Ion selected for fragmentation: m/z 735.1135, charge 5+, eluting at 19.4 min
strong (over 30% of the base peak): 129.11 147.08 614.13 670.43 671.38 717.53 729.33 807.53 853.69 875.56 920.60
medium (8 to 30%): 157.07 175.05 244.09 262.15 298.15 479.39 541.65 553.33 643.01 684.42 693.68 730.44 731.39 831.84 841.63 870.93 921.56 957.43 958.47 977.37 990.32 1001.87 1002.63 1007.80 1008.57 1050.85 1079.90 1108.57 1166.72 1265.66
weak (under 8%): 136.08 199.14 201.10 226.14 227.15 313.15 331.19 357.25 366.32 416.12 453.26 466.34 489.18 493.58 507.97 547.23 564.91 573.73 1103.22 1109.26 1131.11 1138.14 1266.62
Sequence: SSSSSSQSSHSYKAEEYPEEAEEREESTSGFDK - 99%
Modifications: none; Elemental formula: C150H223N41O67; Species: Mus musculus; Measured neutral mass: 3670.531 Da; Order taken from the database: S8-A14, E15-Y17, P18-E19, E20-E22, E23-T28, G30-D32
Fragment matches: y1-H2O+ = 129.11, Imm-Y = 136.08, y1+ = 147.08, b2-H2O+ = 157.07, b2+ = 175.05, b3-H2O+ or y2-H2O+ = 244.09, y2+ or b3+ = 262.15, b4-H2O+ = 331.19, y4+ = 466.34, y5+ = 553.33, y16+++ = 614.13, y11++ = 643.01, y14++ = 807.53, y16++ = 920.60, y17++ or y26-H2O+++ = 1001.87, y26+++ = 1007.80, y27+++ = 1050.85, y28+++ = 1079.90, y29+++ = 1108.57, y19++ = 1131.11, y20++ or y31+++ = 1166.72

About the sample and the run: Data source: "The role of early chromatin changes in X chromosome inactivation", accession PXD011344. Organism of origin: Mus musculus. Experimental condition: strain: TX1072 female embryonic stem cell line or derived clone; material: embryonic stem cell nuclear extract; extract: anti-FLAG immunoprecipitation, on-bead digest. Proteolysis was carried out with trypsin. MS2 spectra: HCD, acquired on Orbitrap Fusion. Expect fragment mass errors of up to 0.5 m/z.